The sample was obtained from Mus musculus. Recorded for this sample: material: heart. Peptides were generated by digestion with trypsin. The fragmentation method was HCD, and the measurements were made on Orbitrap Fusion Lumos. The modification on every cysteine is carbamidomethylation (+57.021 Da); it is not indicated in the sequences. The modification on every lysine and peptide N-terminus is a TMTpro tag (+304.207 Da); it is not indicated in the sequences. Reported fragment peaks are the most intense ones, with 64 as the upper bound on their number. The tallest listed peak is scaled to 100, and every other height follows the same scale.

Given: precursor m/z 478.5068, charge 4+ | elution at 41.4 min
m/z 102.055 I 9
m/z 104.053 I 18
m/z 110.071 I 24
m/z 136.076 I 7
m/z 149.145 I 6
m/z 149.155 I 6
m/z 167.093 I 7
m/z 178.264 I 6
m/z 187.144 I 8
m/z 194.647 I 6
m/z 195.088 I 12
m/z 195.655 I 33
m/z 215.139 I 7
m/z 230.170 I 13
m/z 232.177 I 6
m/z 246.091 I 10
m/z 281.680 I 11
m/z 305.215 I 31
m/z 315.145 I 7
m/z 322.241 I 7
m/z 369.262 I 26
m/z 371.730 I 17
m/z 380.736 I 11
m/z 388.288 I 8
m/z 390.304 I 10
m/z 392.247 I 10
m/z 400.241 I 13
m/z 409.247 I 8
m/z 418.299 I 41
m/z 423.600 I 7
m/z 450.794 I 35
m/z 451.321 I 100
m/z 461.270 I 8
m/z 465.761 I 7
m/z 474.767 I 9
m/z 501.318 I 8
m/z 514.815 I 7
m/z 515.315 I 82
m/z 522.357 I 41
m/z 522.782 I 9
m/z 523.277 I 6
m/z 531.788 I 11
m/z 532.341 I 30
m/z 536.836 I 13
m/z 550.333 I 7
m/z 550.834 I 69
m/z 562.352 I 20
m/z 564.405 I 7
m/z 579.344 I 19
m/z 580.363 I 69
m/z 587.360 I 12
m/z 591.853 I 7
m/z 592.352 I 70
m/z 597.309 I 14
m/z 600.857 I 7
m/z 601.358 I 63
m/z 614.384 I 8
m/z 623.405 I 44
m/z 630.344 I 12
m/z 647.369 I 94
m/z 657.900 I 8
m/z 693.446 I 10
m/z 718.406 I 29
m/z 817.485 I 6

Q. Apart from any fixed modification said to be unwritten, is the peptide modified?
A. No modification to report.

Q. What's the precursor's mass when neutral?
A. 1909.998 Da; that is (m/z − 1.00728) times 4.

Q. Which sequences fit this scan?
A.
- INDAMNMGHTAK (prob. 99%)

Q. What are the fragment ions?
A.
104.053 Imm-M
110.071 Imm-H
167.093 internal GH-CO
195.088 internal GH
246.091 internal MN
305.215 intact tag
371.730 y4-H2O++
380.736 y4++
390.304 a1
400.241 y5-H2O++
409.247 y5++
418.299 b1
451.321 y1
465.761 y6-H2O++
474.767 y6++
515.315 b2-NH3
522.357 y2
522.782 y7-H2O++
523.277 y7-NH3++
531.788 y7++
532.341 b2
597.309 y8++
623.405 y3
630.344 b3-NH3
647.369 b3
718.406 b4
817.485 y5

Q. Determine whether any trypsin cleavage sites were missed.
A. No, none.

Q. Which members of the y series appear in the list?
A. y1, y2, y3, y4, y5, y6, y7 and y8.

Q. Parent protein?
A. Ubiquinone biosynthesis protein COQ9, mitochondrial (Coq9, Q8K1Z0), residues 272 to 283.

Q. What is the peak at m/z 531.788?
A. At m/z 531.788: y7++, corresponding to the last 7 residues (NMGHTAK), charge 2+.